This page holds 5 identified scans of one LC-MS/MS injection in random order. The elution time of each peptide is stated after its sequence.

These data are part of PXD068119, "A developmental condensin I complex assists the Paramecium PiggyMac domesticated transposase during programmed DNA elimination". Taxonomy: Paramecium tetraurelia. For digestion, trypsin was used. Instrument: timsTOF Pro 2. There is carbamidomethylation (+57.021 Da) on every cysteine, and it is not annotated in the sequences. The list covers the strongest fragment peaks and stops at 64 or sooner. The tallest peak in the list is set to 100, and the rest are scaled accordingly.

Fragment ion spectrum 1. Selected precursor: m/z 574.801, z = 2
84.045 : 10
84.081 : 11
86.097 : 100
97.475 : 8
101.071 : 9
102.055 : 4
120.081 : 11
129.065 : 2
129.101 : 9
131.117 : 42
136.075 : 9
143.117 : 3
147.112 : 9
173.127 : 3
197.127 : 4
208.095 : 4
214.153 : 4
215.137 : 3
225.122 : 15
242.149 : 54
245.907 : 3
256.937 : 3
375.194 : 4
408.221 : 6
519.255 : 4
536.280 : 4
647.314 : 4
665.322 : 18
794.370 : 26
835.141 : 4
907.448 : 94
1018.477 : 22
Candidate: LQLEEQNFK
Reliability: almost certain, 99%
Also possible: none found
Peak assignments: immonium E-18 84.045, immonium K-17 84.081, immonium L/I 86.097, immonium Q 101.071, immonium E 102.055, immonium F 120.081, y1-18 129.101, y1 147.112, a2 214.153, b2-17 225.122, b2 242.149, y3 408.221, y4-17 519.255, y4 536.280, y5-18 647.314, y5 665.322, y6 794.370, y7 907.448, y8-17 1018.477
Eluted at 37.7 min

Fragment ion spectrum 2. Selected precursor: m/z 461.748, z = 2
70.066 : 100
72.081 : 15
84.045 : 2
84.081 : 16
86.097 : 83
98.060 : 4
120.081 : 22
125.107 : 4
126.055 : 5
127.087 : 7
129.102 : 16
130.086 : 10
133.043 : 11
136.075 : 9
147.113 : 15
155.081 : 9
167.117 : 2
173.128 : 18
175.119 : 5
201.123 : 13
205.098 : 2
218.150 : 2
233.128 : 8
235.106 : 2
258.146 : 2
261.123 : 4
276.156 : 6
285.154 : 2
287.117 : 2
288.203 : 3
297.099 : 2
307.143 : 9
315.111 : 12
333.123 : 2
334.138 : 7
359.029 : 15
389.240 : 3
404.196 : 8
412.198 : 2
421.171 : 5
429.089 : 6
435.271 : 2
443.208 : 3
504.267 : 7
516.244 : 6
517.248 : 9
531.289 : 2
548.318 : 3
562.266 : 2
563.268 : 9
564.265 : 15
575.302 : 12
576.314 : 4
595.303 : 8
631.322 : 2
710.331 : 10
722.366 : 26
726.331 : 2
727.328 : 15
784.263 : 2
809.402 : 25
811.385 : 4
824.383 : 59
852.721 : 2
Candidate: LSFADIEK
Reliability: almost certain, 99%
Also possible: none found
Peak assignments: immonium E-18 84.045, immonium K-17 84.081, immonium L/I 86.097, immonium F 120.081, y1-18 129.102, y1-17 130.086, y1 147.113, a2 173.128, b2 201.123, y2-18 258.146, y2 276.156, internal FAD 334.138, y3 389.240, internal SFAD 421.171, y4 504.267, b5-18 516.244, y5 575.302, y6 722.366, y7 809.402
Eluted at 49.6 min

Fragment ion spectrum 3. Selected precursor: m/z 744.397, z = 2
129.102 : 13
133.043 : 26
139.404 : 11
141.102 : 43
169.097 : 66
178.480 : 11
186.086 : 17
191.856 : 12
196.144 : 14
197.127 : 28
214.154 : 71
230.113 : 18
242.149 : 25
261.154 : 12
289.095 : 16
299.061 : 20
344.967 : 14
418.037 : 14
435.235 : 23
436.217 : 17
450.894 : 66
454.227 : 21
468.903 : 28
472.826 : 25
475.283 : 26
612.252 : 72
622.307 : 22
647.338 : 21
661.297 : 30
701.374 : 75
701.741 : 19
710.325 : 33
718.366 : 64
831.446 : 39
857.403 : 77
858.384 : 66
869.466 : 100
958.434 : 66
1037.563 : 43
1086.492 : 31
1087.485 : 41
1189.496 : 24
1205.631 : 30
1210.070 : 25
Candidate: QIQTWIAGDTINK
Reliability: almost certain, 99%
Also possible: none found
Peak assignments: y1-18 129.102, a2 214.154, b2 242.149, y2 261.154, b4-17 454.227, y4 475.283, y6 647.338, y7 718.366, y8 831.446
Eluted at 52.6 min

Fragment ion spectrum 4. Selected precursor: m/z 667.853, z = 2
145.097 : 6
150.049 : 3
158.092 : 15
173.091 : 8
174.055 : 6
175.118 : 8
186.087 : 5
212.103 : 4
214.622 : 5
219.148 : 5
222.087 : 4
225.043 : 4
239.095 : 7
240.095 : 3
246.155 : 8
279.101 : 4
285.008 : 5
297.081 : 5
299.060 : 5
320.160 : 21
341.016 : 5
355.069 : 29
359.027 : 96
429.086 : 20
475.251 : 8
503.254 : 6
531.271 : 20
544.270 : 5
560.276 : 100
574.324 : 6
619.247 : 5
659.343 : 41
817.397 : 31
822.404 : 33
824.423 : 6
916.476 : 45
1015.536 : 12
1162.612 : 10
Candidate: TAFVVNEVAQEK
Reliability: almost certain, 99%
Also possible: none found
Peak assignments: a2 145.097, b2 173.091, b3 320.160, y4 475.251, y5 574.324, parent-17^2 659.343, y7 817.397, y8 916.476, y9 1015.536, y10 1162.612
Eluted at 41.9 min

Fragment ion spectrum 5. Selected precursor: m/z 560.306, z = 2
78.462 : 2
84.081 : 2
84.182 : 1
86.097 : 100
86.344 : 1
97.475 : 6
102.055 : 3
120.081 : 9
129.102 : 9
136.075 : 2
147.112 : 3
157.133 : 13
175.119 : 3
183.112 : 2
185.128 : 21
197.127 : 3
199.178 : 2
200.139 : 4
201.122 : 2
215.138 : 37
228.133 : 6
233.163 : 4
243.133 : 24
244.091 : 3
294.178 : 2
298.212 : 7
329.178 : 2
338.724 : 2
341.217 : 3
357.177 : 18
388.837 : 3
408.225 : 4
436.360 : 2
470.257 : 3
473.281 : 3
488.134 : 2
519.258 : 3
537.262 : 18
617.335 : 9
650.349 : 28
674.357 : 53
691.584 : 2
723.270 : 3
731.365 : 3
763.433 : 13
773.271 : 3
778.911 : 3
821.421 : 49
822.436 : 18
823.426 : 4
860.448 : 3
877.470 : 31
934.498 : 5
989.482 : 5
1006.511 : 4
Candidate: LENLIENFK
Reliability: almost certain, 99%
Also possible: none found
Peak assignments: immonium K-17 84.081, immonium L/I 86.097, immonium E 102.055, immonium F 120.081, y1-18 129.102, y1 147.112, internal NL-28 200.139, a2 215.138, internal NL 228.133, b2 243.133, internal EN 244.091, y2 294.178, a3 329.178, internal NLI 341.217, b3 357.177, y3 408.225, b4 470.257, y4-18 519.258, y4 537.262, y5 650.349, y6 763.433, y7-17 860.448, y7 877.470, y8-17 989.482, y8 1006.511
Eluted at 54.9 min